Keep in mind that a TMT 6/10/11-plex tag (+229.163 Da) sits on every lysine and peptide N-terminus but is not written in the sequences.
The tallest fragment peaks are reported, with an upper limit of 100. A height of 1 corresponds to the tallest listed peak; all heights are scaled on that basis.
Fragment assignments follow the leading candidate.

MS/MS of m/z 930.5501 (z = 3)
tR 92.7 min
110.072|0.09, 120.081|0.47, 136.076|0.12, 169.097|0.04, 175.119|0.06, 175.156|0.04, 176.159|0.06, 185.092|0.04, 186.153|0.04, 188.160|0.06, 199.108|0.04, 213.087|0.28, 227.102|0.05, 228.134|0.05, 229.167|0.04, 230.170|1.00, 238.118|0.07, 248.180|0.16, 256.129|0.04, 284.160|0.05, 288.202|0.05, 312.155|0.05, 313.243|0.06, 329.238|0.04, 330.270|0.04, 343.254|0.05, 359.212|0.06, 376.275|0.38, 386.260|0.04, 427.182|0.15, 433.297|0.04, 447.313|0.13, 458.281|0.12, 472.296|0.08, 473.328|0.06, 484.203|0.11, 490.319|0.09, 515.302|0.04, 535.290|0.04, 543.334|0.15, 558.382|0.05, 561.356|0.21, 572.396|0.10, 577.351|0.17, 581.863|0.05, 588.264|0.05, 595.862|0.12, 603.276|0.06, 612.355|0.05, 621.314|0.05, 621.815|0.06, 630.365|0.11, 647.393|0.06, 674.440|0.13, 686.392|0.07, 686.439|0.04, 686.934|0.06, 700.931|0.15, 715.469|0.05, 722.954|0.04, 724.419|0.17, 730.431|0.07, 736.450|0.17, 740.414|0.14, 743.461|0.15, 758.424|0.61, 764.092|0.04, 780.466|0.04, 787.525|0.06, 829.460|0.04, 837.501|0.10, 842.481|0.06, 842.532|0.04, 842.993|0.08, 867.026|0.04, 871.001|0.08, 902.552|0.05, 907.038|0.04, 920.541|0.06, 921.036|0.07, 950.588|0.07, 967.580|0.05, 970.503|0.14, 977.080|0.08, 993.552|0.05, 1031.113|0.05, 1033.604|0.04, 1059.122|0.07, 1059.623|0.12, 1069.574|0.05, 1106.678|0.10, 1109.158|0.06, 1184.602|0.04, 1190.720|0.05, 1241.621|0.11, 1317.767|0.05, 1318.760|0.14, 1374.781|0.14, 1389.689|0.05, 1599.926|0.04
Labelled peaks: 376.28 = y1 +K; 433.30 = y2 +G; 490.32 = y3 +G; 577.35 = y4 +S; 724.42 = y5 +F; 837.50 = y6 +L; 950.59 = y7 +L; 1106.68 = y9 +GV; 1318.76 = y11 +PD; 1599.93 = y14 +PLA; 343.25 = b1 +L; 458.28 = b2 +D; 686.39 = b4 +VE; 1190.72 = b6 +FK; 595.86 = b6^2+; 700.93 = b8^2+ +PL; 736.45 = b9^2+ +A; 842.48 = b11^2+ +PD; 871.00 = b12^2+ +G; 920.54 = b13^2+ +V; 977.08 = b14^2+ +L; 715.47 = int. FKPL; 120.08 = imm F; 230.17 = intact tag; 921.04 = b13^2+ isotope
Best match: LDVEFKPLAPDGVLLFSGGK, 99%
Modified residues: only the fixed ones
Formula: C123[13C]12H216N25[15N]3O34
Error: -2.2 ppm
Cleavages seen: 15 of 19
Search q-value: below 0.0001
Species: Equus caballus

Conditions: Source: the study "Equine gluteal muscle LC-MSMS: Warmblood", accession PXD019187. Taxon: Equus caballus. Experimental condition: strain: Warmblood; material: gluteus medius muscle; mixed groups: myofibrillar myopathy and control horses in one TMT10 set; extract: RIPA buffer protein extract, tryptic peptides. Proteins were subjected to digestion with trypsin. The instrument in this experiment was Q Exactive HF.